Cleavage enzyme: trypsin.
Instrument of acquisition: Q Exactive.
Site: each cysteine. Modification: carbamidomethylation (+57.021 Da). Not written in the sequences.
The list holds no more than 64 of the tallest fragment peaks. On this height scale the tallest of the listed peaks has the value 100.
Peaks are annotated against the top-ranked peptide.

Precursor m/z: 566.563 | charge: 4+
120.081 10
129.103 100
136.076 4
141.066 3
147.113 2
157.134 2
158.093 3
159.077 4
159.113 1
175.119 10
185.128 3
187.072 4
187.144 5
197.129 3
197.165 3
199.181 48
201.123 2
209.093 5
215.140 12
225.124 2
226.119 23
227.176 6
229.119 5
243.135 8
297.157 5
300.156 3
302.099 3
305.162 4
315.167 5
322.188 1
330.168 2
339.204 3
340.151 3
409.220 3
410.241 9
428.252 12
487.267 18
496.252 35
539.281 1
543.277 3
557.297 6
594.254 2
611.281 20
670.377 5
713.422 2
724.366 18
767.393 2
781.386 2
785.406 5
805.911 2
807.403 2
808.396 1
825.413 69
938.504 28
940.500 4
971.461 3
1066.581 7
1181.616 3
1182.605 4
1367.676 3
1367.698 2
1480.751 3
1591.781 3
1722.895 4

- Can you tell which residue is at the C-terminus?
  Arginine [R].

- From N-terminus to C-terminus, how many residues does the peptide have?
  Residues: 20.

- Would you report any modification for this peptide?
  No modification to report.

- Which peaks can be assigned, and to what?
  175.119  y1
322.188  y2
409.220  y3
496.252  y4
611.281  y5
724.366  y6
825.413  y7
938.504  y8
1066.581  y9
1181.616  y10
1367.676  y12
1480.751  y13
1722.895  y15
227.176  b2
158.093  y1-17
305.162  y2-17
594.254  y5-17
807.403  y7-18
1591.781  y14-18
199.181  a2
157.134  int. IA-28
159.077  int. AD-28
185.128  int. IA
187.072  int. AD
187.144  int. IT-28
197.129  int. IT-18
201.123  int. ID-28
215.140  int. IT
225.124  int. LE-18
229.119  int. ID
243.135  int. LE
300.156  int. IAD
302.099  int. DAD
315.167  int. ADK
330.168  int. TLD
428.252  int. IADK
120.081  F immonium

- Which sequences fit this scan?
  LIADKLEIDADKITLDSSFR (prob. 95%)

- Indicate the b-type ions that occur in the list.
  b2.

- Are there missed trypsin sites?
  2 (after K5 and K12).